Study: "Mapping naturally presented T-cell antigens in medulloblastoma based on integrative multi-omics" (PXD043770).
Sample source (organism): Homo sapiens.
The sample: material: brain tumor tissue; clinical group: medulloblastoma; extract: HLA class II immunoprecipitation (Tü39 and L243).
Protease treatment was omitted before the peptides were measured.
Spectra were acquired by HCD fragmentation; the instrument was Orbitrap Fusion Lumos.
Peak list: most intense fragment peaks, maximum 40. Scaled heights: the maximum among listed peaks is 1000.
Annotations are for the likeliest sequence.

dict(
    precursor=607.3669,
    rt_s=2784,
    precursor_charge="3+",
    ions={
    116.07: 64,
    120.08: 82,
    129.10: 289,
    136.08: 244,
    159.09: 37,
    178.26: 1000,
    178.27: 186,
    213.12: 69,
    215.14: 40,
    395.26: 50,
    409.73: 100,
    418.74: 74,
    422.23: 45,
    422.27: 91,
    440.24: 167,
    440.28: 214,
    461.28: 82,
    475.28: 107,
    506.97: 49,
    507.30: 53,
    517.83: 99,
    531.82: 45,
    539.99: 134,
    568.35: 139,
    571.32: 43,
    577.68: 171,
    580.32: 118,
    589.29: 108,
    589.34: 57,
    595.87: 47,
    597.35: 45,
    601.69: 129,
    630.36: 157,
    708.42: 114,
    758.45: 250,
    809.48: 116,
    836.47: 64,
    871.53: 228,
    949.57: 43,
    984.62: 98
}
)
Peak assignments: y6 630.36, y7 758.45, y8 871.53, y9 984.62, b5 580.32, b6 708.42, b7 836.47, b7^2+ 418.74, b8 949.57, b8^2+ 475.28, b9^2+ 531.82, b10^2+ 595.87, b14^2+ 809.48, b7-H2O^2+ 409.73, p-NH3^3+ 601.69
Shortlist:
  [-17.0265]-QQRAIKQIIKGRDVIA [90%]
Calculated monoisotopic mass: 1819.0792 Da; Precursor error: -0.2 ppm; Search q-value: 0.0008; Protein: Eukaryotic initiation factor 4A-III (EIF4A3, P38919); Measured neutral mass: 1819.079 Da; Stretches of unproven order: Q1-I5, G11-V14, I15-A16